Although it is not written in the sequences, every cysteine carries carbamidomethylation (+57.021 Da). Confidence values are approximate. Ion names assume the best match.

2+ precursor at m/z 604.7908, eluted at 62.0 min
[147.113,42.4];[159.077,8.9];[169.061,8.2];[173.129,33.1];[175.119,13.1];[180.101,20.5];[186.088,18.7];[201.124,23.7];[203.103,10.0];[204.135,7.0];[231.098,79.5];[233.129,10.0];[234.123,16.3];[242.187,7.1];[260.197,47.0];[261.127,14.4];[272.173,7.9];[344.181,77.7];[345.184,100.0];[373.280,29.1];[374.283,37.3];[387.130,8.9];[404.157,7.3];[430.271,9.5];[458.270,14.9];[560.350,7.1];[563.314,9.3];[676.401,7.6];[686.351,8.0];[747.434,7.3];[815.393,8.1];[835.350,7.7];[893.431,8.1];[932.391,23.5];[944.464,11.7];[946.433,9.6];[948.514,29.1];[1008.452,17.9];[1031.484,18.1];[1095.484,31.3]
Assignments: 147.113 is y1, 173.129 is a2, 201.124 is b2, 242.187 is y2-H2O, 260.197 is y2, 373.280 is y3, 893.431 is y7, 1008.452 is y8, 1031.484 is y9-CH4SO, 1095.484 is y9
Top candidate: ISDEM(+15.99)EDIIK 99%
Chemical formula: C50H85N11O21S
Matched intensity: 30%
Precursor neutral mass: 1207.567 Da

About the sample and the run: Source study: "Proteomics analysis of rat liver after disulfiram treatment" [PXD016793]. Sample origin: Rattus norvegicus. The sample: strain: Sprague-Dawley; material: liver; treatment: none (standard diet alone); dose: 0 mg/kg body weight; medium: standard diet; time: 12 weeks. The proteins were cleaved with trypsin. MS2 spectra: HCD, acquired on Q Exactive.